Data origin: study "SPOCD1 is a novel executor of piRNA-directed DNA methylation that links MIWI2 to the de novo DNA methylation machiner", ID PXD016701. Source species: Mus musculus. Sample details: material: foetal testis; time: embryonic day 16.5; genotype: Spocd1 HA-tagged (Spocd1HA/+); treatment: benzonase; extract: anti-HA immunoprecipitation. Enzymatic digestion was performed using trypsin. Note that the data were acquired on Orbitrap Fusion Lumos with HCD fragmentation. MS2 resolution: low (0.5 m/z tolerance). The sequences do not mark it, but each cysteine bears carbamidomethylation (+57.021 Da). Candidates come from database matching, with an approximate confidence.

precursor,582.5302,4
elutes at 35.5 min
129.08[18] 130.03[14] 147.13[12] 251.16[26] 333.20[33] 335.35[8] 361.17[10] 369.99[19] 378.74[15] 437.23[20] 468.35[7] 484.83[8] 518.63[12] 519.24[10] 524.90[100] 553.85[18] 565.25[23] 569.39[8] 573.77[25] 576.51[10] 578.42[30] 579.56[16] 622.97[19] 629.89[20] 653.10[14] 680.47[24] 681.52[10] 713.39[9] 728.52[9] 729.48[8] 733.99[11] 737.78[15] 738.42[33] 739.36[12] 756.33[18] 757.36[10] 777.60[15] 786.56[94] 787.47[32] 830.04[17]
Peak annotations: 147.13 [y1 +K], 622.97 [y12^2+], 680.47 [y13^2+ +D], 737.78 [y14^2+ +D], 786.56 [y15^2+ +P], 524.90 [y15^3+], 830.04 [y16^2+ +S], 553.85 [y16^3+], 733.99 [y20^3+], 335.35 [b5^2+], 756.33 [b6 +S], 378.74 [b6^2+], 484.83 [b8^2+ +PD], 129.08 [y1-H2O], 578.42 [prec-H2O^4+], 757.36 [b6 iso1]
Top candidate: KRPWTSPDDSSQDHAEGASKK
Reliability: very likely, 90%
Modified residues: none
Mass error: -0.9 ppm
Matched intensity: 51%
Source protein: SPOC domain-containing protein 1 (Spocd1, B1ASB6)
Residues: 294-314
Organism: Mus musculus
Precursor neutral mass: 2326.092 Da